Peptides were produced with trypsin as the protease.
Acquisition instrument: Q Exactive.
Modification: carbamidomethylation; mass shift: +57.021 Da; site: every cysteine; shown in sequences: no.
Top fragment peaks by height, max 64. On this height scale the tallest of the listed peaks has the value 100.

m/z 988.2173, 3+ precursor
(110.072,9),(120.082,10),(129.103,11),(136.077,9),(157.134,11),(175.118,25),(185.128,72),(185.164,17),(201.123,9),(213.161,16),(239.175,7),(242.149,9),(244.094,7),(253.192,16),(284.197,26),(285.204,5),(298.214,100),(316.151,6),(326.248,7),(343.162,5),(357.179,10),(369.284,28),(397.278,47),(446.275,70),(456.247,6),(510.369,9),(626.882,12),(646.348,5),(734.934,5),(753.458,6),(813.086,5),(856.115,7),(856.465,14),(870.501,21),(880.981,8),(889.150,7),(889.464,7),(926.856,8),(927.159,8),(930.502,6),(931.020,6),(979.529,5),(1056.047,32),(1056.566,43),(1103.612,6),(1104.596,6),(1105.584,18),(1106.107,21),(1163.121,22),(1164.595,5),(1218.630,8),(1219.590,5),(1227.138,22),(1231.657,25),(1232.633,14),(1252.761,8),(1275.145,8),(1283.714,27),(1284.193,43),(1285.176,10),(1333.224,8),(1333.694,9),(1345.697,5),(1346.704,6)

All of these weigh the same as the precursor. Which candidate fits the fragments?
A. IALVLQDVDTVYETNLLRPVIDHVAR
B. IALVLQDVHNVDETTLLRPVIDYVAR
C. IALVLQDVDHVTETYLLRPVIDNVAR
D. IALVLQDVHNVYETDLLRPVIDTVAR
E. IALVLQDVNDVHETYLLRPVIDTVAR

IALVLQDVHNVYETDLLRPVIDTVAR, labeled D. b and y ions matched: 11 for A, 14 for B, 12 for C, 19 for D and 15 for E.

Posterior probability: 99%
Fragment assignments: imm H 110.072, imm Y 136.077, a2+ 157.134, y1+ 175.118, b2+ 185.128, LV-CO internal 185.164, TV internal 201.123, LV internal 213.161, LQ internal 242.149, QD internal 244.094, ALV internal 284.197, b3+ 298.214, DTV internal 316.151, QDV internal 343.162, a4+ 369.284, b4+ 397.278, y4+ 446.275, VLQD internal 456.247, b5+ 510.369, y11++ 626.882, y13++ 734.934, b7+ 753.458, y8+ 870.501, y15++ 880.981, y23+++ 889.150, y16++ 930.502, y18++ 1056.047, b10+ 1103.612, y19++ 1105.584, y20++ 1163.121, y21-NH3++ 1218.630, y21++ 1227.138, y11+ 1252.761, y23++ 1333.224